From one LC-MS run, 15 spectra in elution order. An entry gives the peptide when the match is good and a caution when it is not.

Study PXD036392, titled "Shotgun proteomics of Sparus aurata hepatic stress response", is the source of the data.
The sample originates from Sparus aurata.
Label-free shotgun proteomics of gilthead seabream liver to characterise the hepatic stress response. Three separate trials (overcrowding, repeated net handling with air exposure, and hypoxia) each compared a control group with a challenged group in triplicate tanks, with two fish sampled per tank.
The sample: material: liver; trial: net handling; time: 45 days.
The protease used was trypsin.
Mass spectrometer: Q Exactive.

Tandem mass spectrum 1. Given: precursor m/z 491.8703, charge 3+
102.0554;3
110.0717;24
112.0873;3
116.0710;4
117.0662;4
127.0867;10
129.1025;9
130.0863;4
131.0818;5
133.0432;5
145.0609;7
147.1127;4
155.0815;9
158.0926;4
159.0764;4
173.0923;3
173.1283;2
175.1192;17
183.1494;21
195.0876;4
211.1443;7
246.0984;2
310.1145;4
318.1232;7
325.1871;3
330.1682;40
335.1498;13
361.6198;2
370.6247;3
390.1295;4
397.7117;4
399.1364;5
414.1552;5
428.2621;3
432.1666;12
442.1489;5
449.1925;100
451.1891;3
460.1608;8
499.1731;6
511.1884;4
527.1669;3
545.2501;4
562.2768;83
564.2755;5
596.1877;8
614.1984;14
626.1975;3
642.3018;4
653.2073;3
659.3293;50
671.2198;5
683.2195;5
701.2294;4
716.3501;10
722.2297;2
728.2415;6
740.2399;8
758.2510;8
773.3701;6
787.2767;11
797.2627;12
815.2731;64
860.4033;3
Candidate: SGC(cam)HGDSGGPLNC(cam)R - confident
Modifications: carbamidomethylation on C3 and carbamidomethylation on C13
Formula: C55H88N22O22S2
Calculated mass: 1472.5885 Da
Cleavages seen: 11 of 13
Taxon: Sparus aurata
Residues whose order the peaks leave open: S1-G2, C3-H4
Assigned peaks:
y3 449.19
y4 562.28
b9 815.27
y5 659.33
y5++ 330.17
immonium H 110.07
internal-PL-CO 183.15
y1 175.12
b6 614.20
y2 335.15
y3-NH3 432.17
b9-H2O 797.26
a9 787.28
y6 716.35
internal-GP-CO 127.09
internal-GP 155.08
b8 758.25
b8-H2O 740.24
b6-H2O 596.19
internal-PL 211.14
y2-NH3 318.12
b2 145.06
b5 499.17
y7 773.37
a4 414.16
b9-H2O++ 399.14
b7-H2O 683.22
b4 442.15
immonium C(cam) 133.04
y4-NH3 545.25
internal-HG 195.09
y5-NH3 642.30
b7 701.23
y1-NH3 158.09
a2 117.07
internal-HGD 310.11
internal-PLN 325.19
b8-H2O++ 370.62
immonium R-NH3 112.09
y8 860.40

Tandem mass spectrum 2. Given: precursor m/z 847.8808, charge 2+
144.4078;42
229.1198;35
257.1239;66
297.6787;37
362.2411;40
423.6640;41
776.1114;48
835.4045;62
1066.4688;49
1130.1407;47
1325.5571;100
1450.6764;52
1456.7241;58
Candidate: AANLSGDC(cam)AFQNEAAR - probable
Modifications: carbamidomethylation on C8
Formula: C68H107N23O26S
Calculated mass: 1693.7478 Da
Cleavages seen: 4 of 15
Taxon: Sparus aurata
Residues whose order the peaks leave open: A1-N3, S5-D7, C8-A9, F10-R16
Assigned peaks:
y12 1325.56
b3 257.12
y7 835.40
y9 1066.47

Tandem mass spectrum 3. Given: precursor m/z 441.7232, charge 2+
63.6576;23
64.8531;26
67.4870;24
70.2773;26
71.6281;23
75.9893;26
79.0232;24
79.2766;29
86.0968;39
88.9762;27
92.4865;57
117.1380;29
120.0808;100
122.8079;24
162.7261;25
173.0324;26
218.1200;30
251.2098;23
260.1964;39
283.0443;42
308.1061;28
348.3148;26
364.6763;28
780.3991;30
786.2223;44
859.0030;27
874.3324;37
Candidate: FC(cam)SLDLK - likely
Assigned peaks:
immonium F 120.08
y2 260.20
immonium L/I 86.10
b2 308.11

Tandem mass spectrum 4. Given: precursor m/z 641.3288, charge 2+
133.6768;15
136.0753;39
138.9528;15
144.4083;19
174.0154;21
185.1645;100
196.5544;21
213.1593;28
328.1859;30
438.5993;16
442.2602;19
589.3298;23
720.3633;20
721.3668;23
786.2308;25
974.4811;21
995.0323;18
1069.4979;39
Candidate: LVDAYMNNTLK - probable
Modifications: none
Formula: C56H92N14O18S
Calculated mass: 1280.6435 Da
Cleavages seen: 4 of 10
Taxon: Sparus aurata
Residues whose order the peaks leave open: L1-V2, A4-Y5, N7-K11
Assigned peaks:
a2 185.16
y9 1069.50
immonium Y 136.08
b3 328.19
b2 213.16
y5 589.33
y6 720.36

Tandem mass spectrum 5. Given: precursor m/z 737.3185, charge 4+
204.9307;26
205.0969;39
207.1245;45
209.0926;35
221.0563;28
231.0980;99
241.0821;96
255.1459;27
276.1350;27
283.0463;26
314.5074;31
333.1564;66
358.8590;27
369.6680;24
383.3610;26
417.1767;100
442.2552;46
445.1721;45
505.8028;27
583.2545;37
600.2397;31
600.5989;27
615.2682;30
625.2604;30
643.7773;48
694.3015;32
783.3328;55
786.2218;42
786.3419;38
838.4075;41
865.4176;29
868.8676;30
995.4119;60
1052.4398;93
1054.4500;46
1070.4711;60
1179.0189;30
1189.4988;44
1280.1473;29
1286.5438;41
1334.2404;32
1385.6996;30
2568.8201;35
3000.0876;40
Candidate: EEGFQPGGASLHSMMTPHGPDAEC(cam)FEK - probable
Modifications: carbamidomethylation on C24
Formula: C125H184N34O43S3
Calculated mass: 2945.2419 Da
Cleavages seen: 9 of 26
Taxon: Sparus aurata
Residues whose order the peaks leave open: E1-L11, S13-M15, P20-D21, A22-E23, C24-K27
Assigned peaks:
a2 231.10
b2-H2O 241.08
y9 1052.44
internal-GFQ 333.16
y8 995.41
y6 783.33
y11++ 643.78
b4-H2O 445.17
y10 1189.50
y11 1286.54
y4 583.25
y12++ 694.30
y15++ 868.87
y16+++ 625.26

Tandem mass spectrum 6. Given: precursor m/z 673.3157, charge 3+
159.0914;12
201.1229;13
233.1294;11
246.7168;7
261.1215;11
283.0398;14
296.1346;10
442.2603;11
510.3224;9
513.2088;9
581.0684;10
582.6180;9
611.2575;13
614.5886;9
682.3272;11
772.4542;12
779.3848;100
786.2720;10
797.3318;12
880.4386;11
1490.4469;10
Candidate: TGHWEWVNQTPYVMNR - probable
Modifications: none
Formula: C91H128N26O25S
Calculated mass: 2016.9265 Da
Cleavages seen: 6 of 15
Residues whose order the peaks leave open: T1-H3, W4-E5, V7-Q9, Y12-R16
Assigned peaks:
y6 779.38
b5 611.26
b6 797.33
immonium W 159.09
y5 682.33
internal-PY-CO 233.13
y7 880.44
internal-PY 261.12
b3 296.13

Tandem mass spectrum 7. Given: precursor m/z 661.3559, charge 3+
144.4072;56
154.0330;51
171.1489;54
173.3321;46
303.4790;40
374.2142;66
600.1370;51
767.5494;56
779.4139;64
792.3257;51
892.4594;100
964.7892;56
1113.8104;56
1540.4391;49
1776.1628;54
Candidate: VVPEERLEEETLAIAQR - possible
Assigned peaks:
y15++ 892.46
y3 374.21
y13++ 779.41
a2 171.15

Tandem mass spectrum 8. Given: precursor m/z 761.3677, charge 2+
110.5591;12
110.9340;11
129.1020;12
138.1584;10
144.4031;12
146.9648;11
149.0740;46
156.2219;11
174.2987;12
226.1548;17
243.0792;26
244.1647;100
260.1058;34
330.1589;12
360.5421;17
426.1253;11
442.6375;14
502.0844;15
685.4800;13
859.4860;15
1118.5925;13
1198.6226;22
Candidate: MQSNSDLEM(ox)LIPK - probable
Modifications: oxidation on M9
Formula: C63H108N16O23S2
Calculated mass: 1520.7215 Da
Cleavages seen: 3 of 12
Taxon: Sparus aurata
Residues whose order the peaks leave open: M1-Q2, S3-D6, L7-I11, P12-K13
Assigned peaks:
y2 244.16
b2 260.11
b2-NH3 243.08
y2-H2O 226.15
y7 859.49
y1-H2O 129.10

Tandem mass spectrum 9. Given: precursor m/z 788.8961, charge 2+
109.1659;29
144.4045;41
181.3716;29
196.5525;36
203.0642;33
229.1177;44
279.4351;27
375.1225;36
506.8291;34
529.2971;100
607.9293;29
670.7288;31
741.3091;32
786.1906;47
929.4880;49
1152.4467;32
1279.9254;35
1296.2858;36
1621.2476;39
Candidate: VENSAFTALDPLGDK - possible
Assigned peaks:
y5 529.30
y9 929.49
b2 229.12

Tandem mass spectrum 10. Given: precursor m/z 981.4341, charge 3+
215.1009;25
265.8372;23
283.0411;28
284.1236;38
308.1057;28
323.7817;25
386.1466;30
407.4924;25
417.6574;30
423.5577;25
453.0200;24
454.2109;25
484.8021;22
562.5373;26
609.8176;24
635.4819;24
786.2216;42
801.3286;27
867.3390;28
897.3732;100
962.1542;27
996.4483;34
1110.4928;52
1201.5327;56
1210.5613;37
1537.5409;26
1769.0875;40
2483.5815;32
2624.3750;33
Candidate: VDSVTDWHFNPQC(cam)FVNVGEEQC(cam)FK - probable
Modifications: carbamidomethylation on C13 and carbamidomethylation on C22
Formula: C130H184N34O41S2
Calculated mass: 2941.2800 Da
Cleavages seen: 6 of 23
Taxon: Sparus aurata
Residues whose order the peaks leave open: V1-D2, S3-N10, P11-V15, G18-Q21, C22-K24
Assigned peaks:
y7 897.37
b10 1201.53
y9 1110.49
b3-H2O 284.12
y8 996.45
internal-PQC(cam) 386.15
y3 454.21
b2 215.10

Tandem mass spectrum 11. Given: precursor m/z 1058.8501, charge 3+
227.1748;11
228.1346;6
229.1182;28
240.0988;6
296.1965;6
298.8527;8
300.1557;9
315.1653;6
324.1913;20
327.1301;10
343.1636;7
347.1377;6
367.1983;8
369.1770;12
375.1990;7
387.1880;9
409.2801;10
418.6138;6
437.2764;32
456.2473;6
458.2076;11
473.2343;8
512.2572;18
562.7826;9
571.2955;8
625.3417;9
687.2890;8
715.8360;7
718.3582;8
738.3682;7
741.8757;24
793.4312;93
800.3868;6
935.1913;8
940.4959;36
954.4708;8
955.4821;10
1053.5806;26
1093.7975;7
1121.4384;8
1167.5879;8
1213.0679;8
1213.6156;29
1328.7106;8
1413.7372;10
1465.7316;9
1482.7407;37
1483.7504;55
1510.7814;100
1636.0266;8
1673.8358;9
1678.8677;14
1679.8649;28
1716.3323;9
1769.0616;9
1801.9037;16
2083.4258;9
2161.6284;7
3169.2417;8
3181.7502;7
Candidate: IDASANDINLSMQGAYPSLC(cam)LFPALHAER - confident
Modifications: carbamidomethylation on C20
Formula: C138H216N38O44S2
Calculated mass: 3173.5274 Da
Cleavages seen: 15 of 28
Taxon: Sparus aurata
Residues whose order the peaks leave open: I1-D2, A5-D7, I8-Q13, G14-A15, S18-L19, P23-A24, A27-R29
Assigned peaks:
y13 1510.78
y7 793.43
y8 940.50
y10 1213.62
b2 229.12
y9 1053.58
y4 512.26
y16 1801.90
b4-H2O 369.18
internal-PSLC(cam) 458.21
y12 1413.74
b3 300.16
y14 1673.84
y5 625.34
b4 387.19
internal-PSLC(cam)LF 718.36
b7 687.29
y3 375.20
internal-NDI 343.16
internal-SMQ 347.14
internal-NLS 315.17
internal-DINL 456.25
internal-IN 228.13

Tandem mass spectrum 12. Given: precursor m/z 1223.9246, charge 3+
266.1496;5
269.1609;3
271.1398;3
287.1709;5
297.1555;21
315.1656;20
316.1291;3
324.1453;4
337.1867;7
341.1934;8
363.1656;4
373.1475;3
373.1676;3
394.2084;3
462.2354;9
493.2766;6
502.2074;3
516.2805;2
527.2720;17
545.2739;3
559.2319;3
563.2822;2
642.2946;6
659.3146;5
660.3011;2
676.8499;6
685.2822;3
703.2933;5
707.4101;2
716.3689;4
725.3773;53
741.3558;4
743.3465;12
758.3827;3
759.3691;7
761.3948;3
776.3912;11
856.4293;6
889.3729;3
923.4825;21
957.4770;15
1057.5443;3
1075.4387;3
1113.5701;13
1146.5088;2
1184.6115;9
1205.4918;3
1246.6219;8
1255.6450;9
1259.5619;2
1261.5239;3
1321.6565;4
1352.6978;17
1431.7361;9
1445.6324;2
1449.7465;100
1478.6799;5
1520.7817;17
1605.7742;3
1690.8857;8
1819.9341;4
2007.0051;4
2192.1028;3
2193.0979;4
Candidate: NTVFTNVGETSDGGVWWEGLAPPAAGVTLTDWHGK - confident
Modifications: none
Formula: C166H241N43O52
Calculated mass: 3668.7536 Da
Cleavages seen: 19 of 34
Residues whose order the peaks leave open: N1-V3, N6-V7, G8-V15, G19-L20, G26-V27, H33-K35
Assigned peaks:
y14 1449.75
y14++ 725.38
b3-H2O 297.16
b3 315.17
y4 527.27
y13 1352.70
y15 1520.78
y8 957.48
y10 1113.57
y6 743.35
b7 776.39
b4 462.24
y11 1184.61
y14-H2O 1431.74
y12 1255.65
y3 341.19
y17 1690.89
b7-NH3 759.37
internal-APPA 337.19
y13++ 676.85
y5 642.29
y7 856.43
internal-PPAAGV 493.28
internal-APP 266.15
a3 287.17
b6-H2O 659.31
b15 1478.68
internal-WH 324.15
internal-FTN 363.17
y14-H2O++ 716.37
y20 isotope 2193.10
y18 1819.93
b7-H2O 758.38
internal-WW 373.17
internal-WWEG 559.23
internal-WEG 373.15
b5-H2O 545.27
internal-WWE 502.21
internal-PPAAG 394.21
internal-NVG 271.14
y20 2192.10
internal-WE 316.13
b5 563.28
b6-NH3 660.30

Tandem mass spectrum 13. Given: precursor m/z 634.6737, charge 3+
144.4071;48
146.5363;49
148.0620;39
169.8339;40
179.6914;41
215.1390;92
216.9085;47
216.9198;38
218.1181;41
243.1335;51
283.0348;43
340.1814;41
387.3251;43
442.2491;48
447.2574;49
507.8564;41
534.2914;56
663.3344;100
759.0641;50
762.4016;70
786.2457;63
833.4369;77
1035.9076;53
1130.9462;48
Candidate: ELLELEALSAAVESTGAAK - probable
Modifications: none
Formula: C82H140N20O31
Calculated mass: 1900.9993 Da
Cleavages seen: 6 of 18
Taxon: Sparus aurata
Residues whose order the peaks leave open: E1-L2, L3-A10, T15-K19
Assigned peaks:
y7 663.33
a2 215.14
y9 833.44
y8 762.40
y6 534.29
b2 243.13
y5 447.26

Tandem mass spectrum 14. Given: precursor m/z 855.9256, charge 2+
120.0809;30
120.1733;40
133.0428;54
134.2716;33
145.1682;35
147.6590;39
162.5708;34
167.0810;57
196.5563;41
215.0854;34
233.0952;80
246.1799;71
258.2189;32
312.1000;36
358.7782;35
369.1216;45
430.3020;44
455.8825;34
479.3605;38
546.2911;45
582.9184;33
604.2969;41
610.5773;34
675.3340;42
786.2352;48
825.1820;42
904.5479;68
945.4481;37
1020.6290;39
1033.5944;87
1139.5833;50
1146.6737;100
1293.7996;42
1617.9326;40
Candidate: EMSGC(cam)LEDVFLAIVK - probable
Modifications: carbamidomethylation on C5
Formula: C75H123N17O24S2
Calculated mass: 1709.8368 Da
Cleavages seen: 5 of 14
Taxon: Sparus aurata
Residues whose order the peaks leave open: E1-C5, D8-L11, A12-I13, V14-K15
Assigned peaks:
y10 1146.67
y9 1033.59
a2 233.10
y2 246.18
y8 904.55
immonium C(cam) 133.04
y4 430.30
immonium F 120.08

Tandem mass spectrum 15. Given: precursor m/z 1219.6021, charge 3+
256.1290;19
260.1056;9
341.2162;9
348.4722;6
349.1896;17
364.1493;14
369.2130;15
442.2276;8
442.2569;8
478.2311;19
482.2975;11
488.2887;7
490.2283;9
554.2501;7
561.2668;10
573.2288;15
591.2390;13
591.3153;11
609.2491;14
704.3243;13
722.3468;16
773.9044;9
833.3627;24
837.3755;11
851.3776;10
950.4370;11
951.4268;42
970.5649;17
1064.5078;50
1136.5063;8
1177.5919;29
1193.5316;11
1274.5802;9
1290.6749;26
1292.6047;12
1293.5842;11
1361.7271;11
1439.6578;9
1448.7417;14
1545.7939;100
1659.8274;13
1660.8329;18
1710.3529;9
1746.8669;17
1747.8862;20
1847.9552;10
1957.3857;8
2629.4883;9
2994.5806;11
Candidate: TFDSSALEVDAGVFAMGLVSNPSALLINDMLEMAK - confident
Modifications: none
Formula: C160H258N38O53S3
Calculated mass: 3655.7824 Da
Cleavages seen: 20 of 34
Residues whose order the peaks leave open: T1-D3, S4-A6, L7-E8, D10-A11, A15-V19, S23-A24, D29-M30, M33-K35
Assigned peaks:
y14 1545.79
y9 1064.51
y8 951.43
y10 1177.59
y11 1290.67
b8-H2O 833.36
y4 478.23
internal-PSA 256.13
y15 isotope 1660.83
y3 349.19
y16 1746.87
internal-PSAL 369.21
b6 609.25
b3 364.15
y13 1448.74
y15 1659.83
b7-H2O 704.32
b6-H2O 591.24
b13 1292.60
internal-PSALL 482.30
y5 591.32
b12 1193.53
b9 950.44
y7 837.38
b8 851.38
b13-H2O 1274.58
internal-LIN 341.22
internal-AMG 260.11
b14 1439.66
b11 1136.51